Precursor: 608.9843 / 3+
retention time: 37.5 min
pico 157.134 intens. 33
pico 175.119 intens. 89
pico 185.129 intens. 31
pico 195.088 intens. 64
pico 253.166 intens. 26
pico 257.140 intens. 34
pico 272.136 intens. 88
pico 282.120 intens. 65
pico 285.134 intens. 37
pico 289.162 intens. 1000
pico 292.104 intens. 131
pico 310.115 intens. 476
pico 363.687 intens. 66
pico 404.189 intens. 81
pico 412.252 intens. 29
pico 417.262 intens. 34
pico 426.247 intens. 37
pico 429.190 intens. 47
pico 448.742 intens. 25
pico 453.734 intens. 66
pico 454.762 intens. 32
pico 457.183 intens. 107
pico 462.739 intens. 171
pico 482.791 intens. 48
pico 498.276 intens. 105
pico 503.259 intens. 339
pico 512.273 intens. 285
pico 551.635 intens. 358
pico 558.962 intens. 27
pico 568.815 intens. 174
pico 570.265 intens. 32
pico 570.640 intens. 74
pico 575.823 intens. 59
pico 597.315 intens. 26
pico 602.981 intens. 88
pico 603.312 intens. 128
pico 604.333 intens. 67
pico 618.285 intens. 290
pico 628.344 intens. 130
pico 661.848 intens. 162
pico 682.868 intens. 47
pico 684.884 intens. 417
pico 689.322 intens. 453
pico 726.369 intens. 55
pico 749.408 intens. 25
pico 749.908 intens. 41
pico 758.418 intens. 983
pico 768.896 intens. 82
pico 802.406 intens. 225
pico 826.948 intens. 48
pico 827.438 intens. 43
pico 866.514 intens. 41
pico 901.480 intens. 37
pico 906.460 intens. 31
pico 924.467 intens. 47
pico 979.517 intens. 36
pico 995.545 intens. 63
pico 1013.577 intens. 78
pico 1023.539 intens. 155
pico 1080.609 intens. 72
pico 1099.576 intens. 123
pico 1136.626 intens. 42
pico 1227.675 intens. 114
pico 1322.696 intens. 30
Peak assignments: 157.13 = int. LA-CO, 175.12 = y1, 185.13 = int. LA, 195.09 = int. GH, 257.14 = int. HF-CO, 272.14 = y2-NH3, 282.12 = a3, 285.13 = int. HF, 289.16 = y2, 292.10 = b3-H2O, 310.12 = b3, 363.69 = b6(2+), 404.19 = y3, 417.26 = int. FLR, 429.19 = a4, 453.73 = b8-H2O(2+), 457.18 = b4, 462.74 = b8(2+), 503.26 = y4, 512.27 = b9(2+), 551.64 = y14(3+), 568.82 = b10(2+), 570.27 = b5, 570.64 = y15(3+), 602.98 = parent-H2O(3+), 603.31 = parent-NH3(3+), 604.33 = b11(2+), 618.29 = y5, 628.34 = y11(2+), 661.85 = b12(2+), 684.88 = y12(2+), 689.32 = y6, 726.37 = b6, 749.41 = y13-H2O(2+), 749.91 = y13-NH3(2+), 758.42 = y13(2+), 768.90 = b14(2+), 802.41 = y7, 826.95 = y14(2+), 827.44 = y14(2+)+i, 901.48 = y8, 906.46 = b8-H2O, 924.47 = b8, 995.55 = a9, 1023.54 = b9, 1099.58 = y10, 1136.63 = b10, 1322.70 = b12
Putative peptide: DGHFLRPTVLADVDNR
Confidence: 0.99
Modifications: none; Share of listed intensity explained: 91%; Measured neutral mass: 1823.931 Da; Order taken from the database: P7-T8

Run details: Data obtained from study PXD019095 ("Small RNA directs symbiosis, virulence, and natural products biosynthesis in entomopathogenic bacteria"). The sample was prepared from Photorhabdus laumondii. Cell pellets lysed in deoxycholate buffer, reduced with TCEP, alkylated with chloroacetamide, trypsin digested, desalted on C18 spin columns; nanoLC C18 30 min gradient on Q Exactive Plus, label-free quantification. Proteolysis was carried out with trypsin.